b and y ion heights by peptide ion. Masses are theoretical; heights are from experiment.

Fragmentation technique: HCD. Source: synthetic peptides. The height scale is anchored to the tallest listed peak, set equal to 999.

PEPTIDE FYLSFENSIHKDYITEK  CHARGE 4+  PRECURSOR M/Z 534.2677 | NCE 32
147.113 : 170 <y1+>
189.105 : 10 <y3++>
276.155 : 100 <y2+>
311.139 : 450 <b2+>
377.203 : 250 <y3+>
411.887 : 10 <y10+++>
424.223 : 80 <b3+>
448.740 : 40 <y7++>
490.287 : 70 <y4+>
511.255 : 70 <b4+>
517.269 : 270 <y8++>
541.939 : 150 <y13+++>
570.949 : 60 <y14+++>
573.811 : 100 <y9++>
608.644 : 50 <y15+++>
617.327 : 200 <y10++>
653.350 : 140 <y5+>
658.324 : 20 <b5+>
674.349 : 519 <y11++>
738.870 : 509 <y12++>
768.377 : 110 <y6+>
812.404 : 579 <y13++>
855.920 : 999 <y14++>
896.472 : 140 <y7+>
912.462 : 60 <y15++>
1033.531 : 170 <y8+>
1146.615 : 20 <y9+>
1233.647 : 10 <y10+>
1347.690 : 10 <y11+>

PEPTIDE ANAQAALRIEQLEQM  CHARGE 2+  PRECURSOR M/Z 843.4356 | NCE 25
150.058 : 200 <y1+>
186.087 : 250 <b2+>
257.124 : 230 <b3+>
278.117 : 929 <y2+>
385.183 : 150 <b4+>
407.159 : 290 <y3+>
455.267 : 10 <b9++>
456.220 : 170 <b5+>
519.788 : 60 <b10++>
520.244 : 180 <y4+>
527.257 : 120 <b6+>
583.817 : 539 <b11++>
640.359 : 539 <b12++>
648.302 : 190 <y5+>
704.881 : 460 <b13++>
715.377 : 20 <y12++>
750.896 : 20 <y13++>
768.910 : 250 <b14++>
777.345 : 50 <y6+>
796.442 : 280 <b8+>
890.429 : 50 <y7+>
909.526 : 350 <b9+>
1038.569 : 639 <b10+>
1046.530 : 210 <y8+>
1159.614 : 170 <y9+>
1166.628 : 629 <b11+>
1230.651 : 220 <y10+>
1279.712 : 829 <b12+>
1301.688 : 200 <y11+>
1408.754 : 999 <b13+>
1429.747 : 30 <y12+>
1500.784 : 20 <y13+>
1536.813 : 20 <b14+>

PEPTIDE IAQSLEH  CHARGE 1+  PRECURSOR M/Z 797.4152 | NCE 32
156.077 : 999 <y1+>
185.128 : 120 <b2+>
285.119 : 549 <y2+>
313.187 : 370 <b3+>
398.203 : 270 <y3+>
400.219 : 280 <b4+>
485.235 : 460 <y4+>
513.303 : 180 <b5+>
613.294 : 240 <y5+>
642.346 : 150 <b6+>
684.331 : 220 <y6+>

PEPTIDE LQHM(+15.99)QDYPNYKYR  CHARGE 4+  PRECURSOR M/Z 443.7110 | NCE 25
175.119 : 44 <y1+>
242.150 : 67 <b2+>
263.626 : 44 <b4++>
315.174 : 67 <y4++>
327.655 : 22 <b5++>
338.182 : 244 <y2+>
372.195 : 22 <y5++>
379.209 : 155 <b3+>
385.169 : 133 <b6++>
420.722 : 999 <y6++>
465.212 : 155 <y10+++>
466.277 : 178 <y3+>
466.700 : 44 <b7++>
502.253 : 910 <y7++>
510.898 : 733 <y11+++>
515.227 : 22 <b8++>
526.244 : 289 <b4+>
553.584 : 422 <y12+++>
559.767 : 311 <y8++>
572.248 : 22 <b9++>
623.796 : 111 <y9++>
629.341 : 155 <y4+>
697.314 : 133 <y10++>
743.383 : 133 <y5+>
769.330 : 44 <b6+>
840.436 : 222 <y6+>
932.393 : 67 <b7+>
1003.500 : 22 <y7+>

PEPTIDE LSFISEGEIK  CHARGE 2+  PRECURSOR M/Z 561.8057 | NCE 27
147.113 : 30 <y1+>
201.123 : 260 <b2+>
260.197 : 70 <y2+>
348.192 : 150 <b3+>
446.261 : 80 <y4+>
461.276 : 30 <b4+>
461.748 : 110 <y8++>
505.264 : 10 <y9++>
575.304 : 100 <y5+>
662.336 : 999 <y6+>
775.420 : 539 <y7+>
863.415 : 10 <b8+>
922.488 : 629 <y8+>
1009.520 : 430 <y9+>